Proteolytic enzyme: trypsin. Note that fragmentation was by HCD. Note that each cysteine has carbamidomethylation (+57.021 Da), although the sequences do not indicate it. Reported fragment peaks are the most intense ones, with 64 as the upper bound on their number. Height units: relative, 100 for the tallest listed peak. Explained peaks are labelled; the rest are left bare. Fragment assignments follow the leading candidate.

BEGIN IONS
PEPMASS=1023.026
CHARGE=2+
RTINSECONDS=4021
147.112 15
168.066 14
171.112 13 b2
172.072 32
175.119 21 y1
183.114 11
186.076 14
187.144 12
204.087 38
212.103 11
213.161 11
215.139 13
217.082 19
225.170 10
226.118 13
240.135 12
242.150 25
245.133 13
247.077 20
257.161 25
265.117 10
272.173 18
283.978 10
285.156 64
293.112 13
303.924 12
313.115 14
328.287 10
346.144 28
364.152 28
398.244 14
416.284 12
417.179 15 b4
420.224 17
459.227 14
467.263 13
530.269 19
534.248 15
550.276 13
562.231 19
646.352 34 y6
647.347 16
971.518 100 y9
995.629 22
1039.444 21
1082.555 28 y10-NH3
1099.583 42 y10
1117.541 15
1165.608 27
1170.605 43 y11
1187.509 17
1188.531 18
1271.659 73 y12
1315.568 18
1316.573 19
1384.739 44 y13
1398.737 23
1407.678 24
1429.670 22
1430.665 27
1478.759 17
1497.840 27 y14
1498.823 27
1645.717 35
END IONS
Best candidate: VAMDMLLTAQPIDSEAALR
Confidence: 99%
Could also be: none found
Elemental formula: C87H149N23O29S2 | Calculated mass: 2044.0333 Da | Share of listed intensity explained: 31% | Bonds covered: 10 of 18 | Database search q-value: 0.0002 | Measured neutral mass: 2044.037 Da | Order not shown by the fragments: V1-A2, M3-D4, P11-D13, S14-L18